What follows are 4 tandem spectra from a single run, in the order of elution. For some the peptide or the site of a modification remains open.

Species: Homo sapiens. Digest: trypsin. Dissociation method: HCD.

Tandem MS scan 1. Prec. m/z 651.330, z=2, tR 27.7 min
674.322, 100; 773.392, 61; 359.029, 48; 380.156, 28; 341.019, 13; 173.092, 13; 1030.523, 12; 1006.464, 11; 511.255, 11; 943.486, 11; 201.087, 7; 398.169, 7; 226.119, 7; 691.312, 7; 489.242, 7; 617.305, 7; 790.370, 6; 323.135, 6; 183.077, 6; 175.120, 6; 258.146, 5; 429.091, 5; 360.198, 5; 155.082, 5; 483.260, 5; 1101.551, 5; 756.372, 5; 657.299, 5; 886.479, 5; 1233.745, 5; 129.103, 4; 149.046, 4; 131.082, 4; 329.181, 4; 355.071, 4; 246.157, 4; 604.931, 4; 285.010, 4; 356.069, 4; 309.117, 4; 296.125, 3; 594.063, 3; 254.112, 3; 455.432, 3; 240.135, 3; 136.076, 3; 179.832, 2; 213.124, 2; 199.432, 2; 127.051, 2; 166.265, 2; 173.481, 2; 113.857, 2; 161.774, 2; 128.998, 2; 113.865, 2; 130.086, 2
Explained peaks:
m/z 173.092: a(2)
m/z 175.120: y(1)
m/z 183.077: b(2)-18
m/z 201.087: b(2)
m/z 240.135: int. SGL-18
m/z 246.157: y(2)
m/z 254.112: b(3)-18
m/z 258.146: int. SGL
m/z 329.181: int. ASGL
m/z 360.198: y(3)
m/z 398.169: b(5)-18
m/z 489.242: y(4)
m/z 511.255: b(6)-18
m/z 617.305: y(5)
m/z 657.299: y(6)-17
m/z 674.322: y(6)
m/z 756.372: y(7)-17
m/z 773.392: y(7)
m/z 886.479: y(8)
m/z 943.486: y(9)
m/z 1030.523: y(10)
m/z 1101.551: y(11)
Ranking:
- Q[+0.9840]AASGLVGQENAR | 0.90
Modifications: deamidation on Q1
Share of listed intensity explained: 57%
Neutral mass: 1300.645 Da

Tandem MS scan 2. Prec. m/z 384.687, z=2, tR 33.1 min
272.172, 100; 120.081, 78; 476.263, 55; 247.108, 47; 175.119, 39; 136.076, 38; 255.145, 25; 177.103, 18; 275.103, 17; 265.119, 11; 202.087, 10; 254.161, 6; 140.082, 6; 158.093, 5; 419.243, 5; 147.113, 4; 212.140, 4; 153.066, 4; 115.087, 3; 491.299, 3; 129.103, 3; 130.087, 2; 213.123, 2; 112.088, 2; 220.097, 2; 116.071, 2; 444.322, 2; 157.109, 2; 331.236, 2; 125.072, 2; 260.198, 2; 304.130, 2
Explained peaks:
m/z 112.088: imm. R-17
m/z 120.081: imm. F
m/z 136.076: imm. Y
m/z 157.109: y(1)-18
m/z 158.093: y(1)-17
m/z 175.119: y(1)
m/z 254.161: y(2)-18
m/z 255.145: y(2)-17
m/z 265.119: a(2)
m/z 272.172: y(2)
m/z 275.103: b(2)-18
m/z 419.243: y(3)
m/z 476.263: y(4)
Ranking:
- Q[+0.9840]YGFPR | 0.98
Modifications: deamidation on Q1
Share of listed intensity explained: 76%
Neutral mass: 767.359 Da

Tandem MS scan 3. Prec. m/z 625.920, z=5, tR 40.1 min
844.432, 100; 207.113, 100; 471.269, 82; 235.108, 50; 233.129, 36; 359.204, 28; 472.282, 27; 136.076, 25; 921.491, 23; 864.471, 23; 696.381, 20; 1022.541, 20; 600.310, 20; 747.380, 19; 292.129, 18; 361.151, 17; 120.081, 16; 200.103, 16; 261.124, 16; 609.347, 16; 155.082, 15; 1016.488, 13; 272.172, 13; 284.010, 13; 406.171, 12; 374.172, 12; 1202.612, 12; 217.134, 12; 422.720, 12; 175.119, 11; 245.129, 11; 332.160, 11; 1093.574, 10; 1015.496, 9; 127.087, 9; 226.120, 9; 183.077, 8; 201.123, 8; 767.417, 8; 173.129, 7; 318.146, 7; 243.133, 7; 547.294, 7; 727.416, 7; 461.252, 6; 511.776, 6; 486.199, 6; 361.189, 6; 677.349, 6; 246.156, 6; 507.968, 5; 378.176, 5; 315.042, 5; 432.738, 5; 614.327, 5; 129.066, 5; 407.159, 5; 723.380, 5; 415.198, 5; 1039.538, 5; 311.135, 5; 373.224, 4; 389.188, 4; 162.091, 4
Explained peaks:
m/z 136.076: imm. Y
m/z 173.129: a(2)
m/z 175.119: y(1)
m/z 201.123: b(2)
m/z 226.120: int. PAG
m/z 272.172: y(2)
m/z 318.146: int. GPY
m/z 332.160: int. PYA
m/z 359.204: y(3)
m/z 432.738: y(8)^2+
m/z 461.252: y(9)^2+
m/z 511.776: y(10)^2+
m/z 547.294: y(11)^2+
m/z 609.347: y(5)
m/z 677.349: y(13)^2+
m/z 696.381: y(6)
m/z 727.416: b(6)
m/z 767.417: y(7)
m/z 864.471: y(8)
m/z 921.491: y(9)
m/z 1022.541: y(10)
m/z 1093.574: y(11)
m/z 1202.612: b(11)
Ranking:
- LSLQERPAGSYLEAQ[+0.9840]AGPYATGPASHISPR | 0.70
- LSLQERPAGSYLEAQAGPYATGPASHISPR as its M+1 isotope | 0.25
The 1 Da shift has two readings: isotope or deamidation.
Neutral mass: 3124.564 Da
Probably mixed in: SFGNPFEPQAR/2 at m/z 625.30, with b(2) 235.108, y(2) 246.156, b(3) 292.129, b(4) 406.171, y(4) 471.269, y(5) 600.310, y(6) 747.380, y(7) 844.432, y(9) 1015.496

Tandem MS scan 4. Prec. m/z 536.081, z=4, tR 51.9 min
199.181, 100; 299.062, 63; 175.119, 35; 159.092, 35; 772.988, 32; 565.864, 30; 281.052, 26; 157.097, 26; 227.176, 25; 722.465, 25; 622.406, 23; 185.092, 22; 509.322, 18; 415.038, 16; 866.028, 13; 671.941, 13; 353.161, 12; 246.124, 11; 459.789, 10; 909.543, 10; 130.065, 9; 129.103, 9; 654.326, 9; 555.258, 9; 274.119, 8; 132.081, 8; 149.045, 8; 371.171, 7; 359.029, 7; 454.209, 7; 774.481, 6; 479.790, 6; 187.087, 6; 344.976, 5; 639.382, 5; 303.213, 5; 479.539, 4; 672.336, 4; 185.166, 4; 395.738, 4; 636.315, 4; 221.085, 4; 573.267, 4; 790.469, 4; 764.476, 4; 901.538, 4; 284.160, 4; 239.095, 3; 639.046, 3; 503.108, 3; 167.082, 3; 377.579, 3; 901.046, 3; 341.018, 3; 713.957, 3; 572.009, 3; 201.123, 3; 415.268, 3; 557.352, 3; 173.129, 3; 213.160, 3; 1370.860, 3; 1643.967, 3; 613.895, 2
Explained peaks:
m/z 157.097: int. PS-28
m/z 159.092: imm. W
m/z 167.082: int. PS-18
m/z 173.129: int. TV-28
m/z 175.119: y(1)
m/z 185.092: int. PS
m/z 185.166: int. VI-28
m/z 199.181: a(2)
m/z 201.123: int. TV
m/z 213.160: int. VI
m/z 227.176: b(2)
m/z 246.124: int. SW-28
m/z 274.119: int. SW
m/z 303.213: y(2)
m/z 353.161: int. PSW-18
m/z 371.171: int. PSW
m/z 377.579: y(9)^3+
m/z 395.738: y(6)^2+
m/z 459.789: y(7)^2+
m/z 479.539: y(16)^4+
m/z 479.790: y(16)^4+ isotope
m/z 509.322: y(8)^2+
m/z 557.352: y(9)-17^2+
m/z 565.864: y(9)^2+
m/z 573.267: int. PSWTT
m/z 613.895: y(10)-17^2+
m/z 622.406: y(10)^2+
m/z 639.046: y(16)^3+
m/z 639.382: y(16)^3+ isotope
m/z 671.941: y(11)^2+
m/z 672.336: int. PSWTTV
m/z 713.957: y(12)-17^2+
m/z 722.465: y(12)^2+
m/z 764.476: y(13)-17^2+
m/z 772.988: y(13)^2+
m/z 790.469: y(6)
m/z 866.028: y(14)^2+
m/z 901.538: y(7)-17
m/z 909.543: y(15)^2+
Ranking:
- LIPSWTTVILVKSMLRKR | 0.99
Modifications: none
Share of listed intensity explained: 70%
Neutral mass: 2140.295 Da